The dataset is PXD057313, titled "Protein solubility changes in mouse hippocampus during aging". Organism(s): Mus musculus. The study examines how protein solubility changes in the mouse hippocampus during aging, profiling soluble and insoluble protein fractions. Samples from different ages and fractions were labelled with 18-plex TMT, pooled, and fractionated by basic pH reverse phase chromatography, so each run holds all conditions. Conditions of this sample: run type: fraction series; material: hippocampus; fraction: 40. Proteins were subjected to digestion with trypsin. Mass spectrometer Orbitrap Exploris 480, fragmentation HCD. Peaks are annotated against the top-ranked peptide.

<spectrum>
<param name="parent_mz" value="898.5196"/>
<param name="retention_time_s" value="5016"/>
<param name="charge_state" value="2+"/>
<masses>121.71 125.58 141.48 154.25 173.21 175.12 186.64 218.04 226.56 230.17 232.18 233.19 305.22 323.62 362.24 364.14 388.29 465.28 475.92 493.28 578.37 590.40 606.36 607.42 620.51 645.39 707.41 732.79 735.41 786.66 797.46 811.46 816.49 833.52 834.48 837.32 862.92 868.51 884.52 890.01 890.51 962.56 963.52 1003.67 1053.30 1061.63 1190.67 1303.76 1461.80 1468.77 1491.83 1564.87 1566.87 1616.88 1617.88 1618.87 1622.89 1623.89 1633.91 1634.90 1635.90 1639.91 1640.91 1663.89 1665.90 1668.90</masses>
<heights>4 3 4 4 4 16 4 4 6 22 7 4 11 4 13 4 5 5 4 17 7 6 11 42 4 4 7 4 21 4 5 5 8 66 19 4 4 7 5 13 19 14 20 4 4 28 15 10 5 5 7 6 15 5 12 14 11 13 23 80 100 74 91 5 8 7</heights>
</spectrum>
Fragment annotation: 175.12 -> y1 +R, 607.42 -> y2 +K(tmtpro), 833.52 -> y4 +PE, 962.56 -> y5 +E, 1061.63 -> y6 +V, 1190.67 -> y7 +E, 1303.76 -> y8 +I, 362.24 -> b1 +(tmtpro)-G, 493.28 -> b2 +M, 606.36 -> b3 +I, 735.41 -> b4 +E, 834.48 -> b5 +V, 963.52 -> b6 +E, 811.46 -> b9^2 +PEK(tmtpro), 590.40 -> y2-NH3, 816.49 -> y4-NH3, 465.28 -> a2, 578.37 -> a3, 707.41 -> a4, 890.01 -> parent-NH3^2, 305.22 -> intact tag, 890.51 -> parent-NH3^2 M+1
Top candidate: (tmtpro)-GMIEVEPEK(tmtpro)R (confidence 0.99)
Elemental formula: C66[13C]14H136N16[15N]4O23S
Theoretical neutral mass: 1795.0159 Da
Precursor mass error: +4.9 ppm
Share of listed intensity explained: 38%
Cleavages seen: 8 of 9
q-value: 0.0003